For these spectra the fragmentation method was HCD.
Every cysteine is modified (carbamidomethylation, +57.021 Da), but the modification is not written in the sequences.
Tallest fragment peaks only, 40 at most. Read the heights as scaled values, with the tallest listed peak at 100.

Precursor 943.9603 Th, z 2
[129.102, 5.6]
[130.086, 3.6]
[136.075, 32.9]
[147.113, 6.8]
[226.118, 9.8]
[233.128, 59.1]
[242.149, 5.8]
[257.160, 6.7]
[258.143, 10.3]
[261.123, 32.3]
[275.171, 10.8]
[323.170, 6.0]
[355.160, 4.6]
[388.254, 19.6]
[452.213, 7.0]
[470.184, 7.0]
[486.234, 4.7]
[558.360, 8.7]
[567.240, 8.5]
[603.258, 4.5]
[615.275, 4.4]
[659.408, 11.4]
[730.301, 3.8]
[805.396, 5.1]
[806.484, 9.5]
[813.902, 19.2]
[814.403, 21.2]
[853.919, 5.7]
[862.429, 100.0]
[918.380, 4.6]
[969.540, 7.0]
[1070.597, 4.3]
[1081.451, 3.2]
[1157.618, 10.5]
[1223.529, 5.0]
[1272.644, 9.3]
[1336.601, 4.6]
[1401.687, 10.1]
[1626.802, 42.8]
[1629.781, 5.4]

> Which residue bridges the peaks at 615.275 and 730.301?
Spacing 115.026 -> aspartate (D), residue mass 115.027.

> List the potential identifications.
YPPQEDSTYFTGILQK [0.99]

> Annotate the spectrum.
{"y1": 147.113, "y2": 275.171, "y3": 388.254, "y5": 558.360, "y6": 659.408, "y7": 806.484, "y8": 969.540, "y10": 1157.618, "y11": 1272.644, "y12": 1401.687, "y14": 1626.802, "y14++": 813.902, "y15++": 862.429, "b2": 261.123, "b4": 486.234, "b5": 615.275, "b6": 730.301, "b8": 918.380, "b9": 1081.451, "y1-H2O": 129.102, "y1-NH3": 130.086, "y2-H2O": 257.160, "y2-NH3": 258.143, "y14-NH3++": 805.396, "y15-NH3++": 853.919, "a2": 233.128, "internal PQ": 226.118, "internal LQ": 242.149, "internal PPQ": 323.170, "internal PQE": 355.160, "internal PPQE": 452.213, "internal PQED": 470.184, "internal PPQED": 567.240, "imm Y": 136.075, "y14++ isotope": 814.403}